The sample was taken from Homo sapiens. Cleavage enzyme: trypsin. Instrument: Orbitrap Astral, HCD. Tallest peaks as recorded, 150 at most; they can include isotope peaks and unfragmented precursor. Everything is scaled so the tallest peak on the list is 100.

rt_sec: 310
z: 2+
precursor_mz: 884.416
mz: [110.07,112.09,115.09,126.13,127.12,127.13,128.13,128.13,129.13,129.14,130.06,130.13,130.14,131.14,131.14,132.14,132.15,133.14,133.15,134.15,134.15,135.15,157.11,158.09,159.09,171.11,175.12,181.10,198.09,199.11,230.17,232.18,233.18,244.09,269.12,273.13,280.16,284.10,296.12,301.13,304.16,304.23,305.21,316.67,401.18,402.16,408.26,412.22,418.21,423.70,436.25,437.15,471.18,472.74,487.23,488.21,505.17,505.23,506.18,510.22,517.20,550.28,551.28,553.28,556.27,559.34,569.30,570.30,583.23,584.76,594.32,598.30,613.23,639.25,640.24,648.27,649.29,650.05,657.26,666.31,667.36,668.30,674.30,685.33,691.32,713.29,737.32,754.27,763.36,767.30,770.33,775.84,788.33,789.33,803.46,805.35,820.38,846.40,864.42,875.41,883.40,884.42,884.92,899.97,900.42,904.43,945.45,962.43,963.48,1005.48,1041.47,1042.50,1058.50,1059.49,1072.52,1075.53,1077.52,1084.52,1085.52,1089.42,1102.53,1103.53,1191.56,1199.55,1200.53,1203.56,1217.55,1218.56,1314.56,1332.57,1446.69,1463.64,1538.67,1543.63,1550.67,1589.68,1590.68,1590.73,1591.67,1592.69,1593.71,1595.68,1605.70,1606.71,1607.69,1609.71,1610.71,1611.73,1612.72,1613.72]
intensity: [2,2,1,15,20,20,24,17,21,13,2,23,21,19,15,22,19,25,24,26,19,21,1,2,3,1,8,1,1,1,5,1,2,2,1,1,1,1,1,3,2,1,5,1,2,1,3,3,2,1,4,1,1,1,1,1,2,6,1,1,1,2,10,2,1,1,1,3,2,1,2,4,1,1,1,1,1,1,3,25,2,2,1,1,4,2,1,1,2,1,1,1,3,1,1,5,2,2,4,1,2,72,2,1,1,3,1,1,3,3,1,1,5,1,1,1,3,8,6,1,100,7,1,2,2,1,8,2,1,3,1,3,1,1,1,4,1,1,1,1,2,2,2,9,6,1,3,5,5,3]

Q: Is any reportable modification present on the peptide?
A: Yes, record a TMTpro tag on the N-terminus.

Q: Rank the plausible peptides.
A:
  [TMTpro]-MDDPTVNWSNER: 99%

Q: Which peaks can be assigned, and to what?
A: imm. R-NH3 at 112.09, tag reporter at 126.13, tag reporter at 127.12, tag reporter at 127.13, tag reporter at 128.13, tag reporter at 128.13, tag reporter at 129.13, tag reporter at 129.14, tag reporter at 130.13, tag reporter at 130.14, tag reporter at 131.14, tag reporter at 131.14, tag reporter at 132.14, tag reporter at 132.15, tag reporter at 133.14, tag reporter at 133.15, tag reporter at 134.15, tag reporter at 134.15, tag reporter at 135.15, y(1)-H2O at 157.11, y(1)-NH3 at 158.09, imm. W at 159.09, PT-CO internal at 171.11, y(1) at 175.12, PT-H2O internal at 181.10, PT internal at 199.11, NE internal at 244.09, NW-CO internal at 273.13, NW internal at 301.13, y(2) at 304.16, whole tag at 305.21, y(3)-NH3 at 401.18, a(1) at 408.26, PTVN internal at 412.22, y(3) at 418.21, b(1) at 436.25, y(4)-H2O at 487.23, y(4)-NH3 at 488.21, y(4) at 505.23, WSNE internal at 517.20, b(2) at 551.28, PTVNW internal at 598.30, b(3) at 666.31, PTVNWS internal at 685.33, y(5) at 691.32, b(4) at 763.36, y(6)-NH3 at 788.33, y(6)-NH3 iso1 at 789.33, y(6) at 805.35, b(5)-H2O at 846.40, b(5) at 864.42, precursor-H2O^2 at 875.41, precursor^2 at 884.42, precursor^2 iso1 at 884.92, y(7) at 904.43, b(6) at 963.48, y(8) at 1005.48, b(7) at 1077.52, y(9)-H2O at 1084.52, y(9)-H2O iso1 at 1085.52, y(9) at 1102.53, y(9) iso1 at 1103.53, y(10)-H2O at 1199.55, y(10)-NH3 at 1200.53, y(10) at 1217.55, y(10) iso1 at 1218.56, y(11)-H2O at 1314.56, y(11) at 1332.57, b(11) at 1593.71

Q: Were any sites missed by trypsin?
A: None present.

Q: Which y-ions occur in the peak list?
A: y1, y2, y3, y4, y5, y6, y7, y8, y9, y10 and y11.

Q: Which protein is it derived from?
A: Eukaryotic peptide chain release factor GTP-binding subunit ERF3A (GSPT1, P15170), residues 222 to 233.

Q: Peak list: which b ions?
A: b1, b2, b3, b4, b5, b6, b7 and b11.